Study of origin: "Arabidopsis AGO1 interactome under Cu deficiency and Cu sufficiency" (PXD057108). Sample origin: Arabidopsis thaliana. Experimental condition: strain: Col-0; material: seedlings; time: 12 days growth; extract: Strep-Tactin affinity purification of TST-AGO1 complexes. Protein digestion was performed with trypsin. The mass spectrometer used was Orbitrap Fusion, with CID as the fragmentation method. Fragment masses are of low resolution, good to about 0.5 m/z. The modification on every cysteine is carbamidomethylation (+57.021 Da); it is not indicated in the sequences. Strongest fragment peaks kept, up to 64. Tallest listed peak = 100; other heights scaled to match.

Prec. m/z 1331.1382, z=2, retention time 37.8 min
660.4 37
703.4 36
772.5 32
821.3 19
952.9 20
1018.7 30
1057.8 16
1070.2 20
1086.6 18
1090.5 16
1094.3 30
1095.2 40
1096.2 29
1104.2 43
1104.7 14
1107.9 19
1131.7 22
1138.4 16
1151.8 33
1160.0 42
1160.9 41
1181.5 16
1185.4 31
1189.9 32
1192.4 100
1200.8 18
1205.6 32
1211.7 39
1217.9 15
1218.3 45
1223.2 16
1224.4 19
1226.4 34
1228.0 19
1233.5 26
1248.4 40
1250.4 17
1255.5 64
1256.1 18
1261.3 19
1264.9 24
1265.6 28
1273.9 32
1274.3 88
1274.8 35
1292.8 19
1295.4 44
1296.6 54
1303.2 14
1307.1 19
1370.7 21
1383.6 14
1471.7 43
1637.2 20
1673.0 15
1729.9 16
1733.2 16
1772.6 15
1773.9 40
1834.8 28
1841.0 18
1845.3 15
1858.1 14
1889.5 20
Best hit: AYNVVVSAEGSNSGSGSSSSEAYKVPK
Probability correct: 90%
Mods: none
Formula: C112H177N31O44
Mass error: +2.0 ppm
Bonds covered: 4 of 26
Precursor neutral mass: 2660.262 Da
Marked peaks:
mz,ion
1383.6,y14
1858.1,y19
1107.9,y23++
1160.0,b24++